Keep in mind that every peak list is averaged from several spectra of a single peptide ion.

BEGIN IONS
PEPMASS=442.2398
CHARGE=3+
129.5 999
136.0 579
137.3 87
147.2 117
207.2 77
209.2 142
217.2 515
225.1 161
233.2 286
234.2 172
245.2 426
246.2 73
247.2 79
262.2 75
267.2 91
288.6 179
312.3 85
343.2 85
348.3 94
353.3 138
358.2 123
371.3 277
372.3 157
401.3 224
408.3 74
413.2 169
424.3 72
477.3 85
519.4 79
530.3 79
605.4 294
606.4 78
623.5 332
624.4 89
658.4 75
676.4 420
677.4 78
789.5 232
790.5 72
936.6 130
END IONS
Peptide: YKPFIAYAHSK
Certainty: secure, 99%
Alternative assignments: none
Share of listed intensity explained: 44%; Bonds covered: 7 of 10
Labelled peaks:
immonium Y: 136.0
y_2-NH3: 217.2
y_6: 676.4
y_5: 605.4
y_3: 371.3
y_7: 789.5
y_2: 234.2
y_3-H2O: 353.3
y_8: 936.6
y_1: 147.2
b_4-NH3: 519.4
y_5 13C: 606.4
y_6 13C: 677.4
y_6-H2O: 658.4
y_7 13C: 790.5
y_4-H2O: 424.3

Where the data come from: The sample material stems from Zea mays. Ions fragmented via HCD. The fragment scans are low resolution (about ±0.5 m/z).